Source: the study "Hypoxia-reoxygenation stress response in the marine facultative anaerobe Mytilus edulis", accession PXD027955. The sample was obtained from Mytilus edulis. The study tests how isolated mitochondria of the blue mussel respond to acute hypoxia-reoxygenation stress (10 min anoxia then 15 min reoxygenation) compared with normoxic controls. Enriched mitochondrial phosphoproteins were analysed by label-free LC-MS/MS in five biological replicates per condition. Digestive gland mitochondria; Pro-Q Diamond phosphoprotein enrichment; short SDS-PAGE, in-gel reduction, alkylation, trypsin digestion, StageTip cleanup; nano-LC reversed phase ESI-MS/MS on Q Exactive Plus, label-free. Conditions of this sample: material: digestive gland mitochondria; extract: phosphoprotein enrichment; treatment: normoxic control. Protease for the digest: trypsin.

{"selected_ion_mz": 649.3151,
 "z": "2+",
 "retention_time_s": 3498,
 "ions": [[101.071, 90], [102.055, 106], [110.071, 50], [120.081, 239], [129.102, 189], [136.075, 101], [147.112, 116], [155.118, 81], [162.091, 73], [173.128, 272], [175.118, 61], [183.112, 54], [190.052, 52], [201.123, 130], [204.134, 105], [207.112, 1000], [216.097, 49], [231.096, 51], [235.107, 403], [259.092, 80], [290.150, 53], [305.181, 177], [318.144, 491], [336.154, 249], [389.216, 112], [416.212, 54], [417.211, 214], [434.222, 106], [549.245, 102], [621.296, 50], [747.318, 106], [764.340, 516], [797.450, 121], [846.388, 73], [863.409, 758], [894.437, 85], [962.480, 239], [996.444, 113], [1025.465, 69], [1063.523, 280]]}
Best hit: SFTVVNTDETGK
Confidence: confident
PTMs: none | Precursor error: -3.2 ppm | Bonds covered: 9 of 11 | Source protein: Uncharacterized protein (MEDL_47722, A0A8S3TN38) | Location: 699-710 | Protein's organism: Mytilus edulis | Residues the ladder does not order: S1-F2, N6-T7
Fragment assignments:
207.112 a2
863.409 y8
764.340 y7
318.144 b3-H2O
235.107 b2
1063.523 y10
173.128 internal TV-CO
336.154 b3
120.081 F immonium
962.480 y9
417.211 b4-H2O
129.102 y1-H2O
305.181 y3
201.123 internal TV
147.112 y1
747.318 y7-NH3
102.055 E immonium
434.222 y4
204.134 y2
549.245 y5
183.112 internal TV-H2O
416.212 y4-H2O
231.096 internal ET
216.097 internal NT